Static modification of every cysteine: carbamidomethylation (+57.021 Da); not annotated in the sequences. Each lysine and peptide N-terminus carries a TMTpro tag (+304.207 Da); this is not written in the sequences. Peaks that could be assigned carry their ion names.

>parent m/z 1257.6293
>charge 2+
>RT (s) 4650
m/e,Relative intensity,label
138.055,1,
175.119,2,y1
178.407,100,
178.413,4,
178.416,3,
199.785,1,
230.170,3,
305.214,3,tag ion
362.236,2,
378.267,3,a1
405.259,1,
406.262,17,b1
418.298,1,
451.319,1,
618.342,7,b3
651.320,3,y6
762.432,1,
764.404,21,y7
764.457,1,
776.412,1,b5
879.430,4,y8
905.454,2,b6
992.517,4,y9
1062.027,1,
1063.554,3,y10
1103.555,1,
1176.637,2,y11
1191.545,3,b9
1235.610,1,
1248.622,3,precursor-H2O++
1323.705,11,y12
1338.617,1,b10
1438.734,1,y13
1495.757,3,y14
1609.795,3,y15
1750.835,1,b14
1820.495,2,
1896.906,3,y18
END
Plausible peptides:
1. TPDGTENGDFLALDLGGTNFR (0.99)
PTMs: only the fixed ones
Error: +3.2 ppm
Bond coverage: 14 of 20
Source protein: Hexokinase-1 (HK1, P19367)
Protein's organism: Homo sapiens

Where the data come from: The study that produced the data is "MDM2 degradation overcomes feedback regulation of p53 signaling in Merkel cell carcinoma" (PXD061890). The sample originates from Homo sapiens. For digestion, trypsin was used. Recorded with HCD fragmentation (instrument: Orbitrap Fusion Lumos).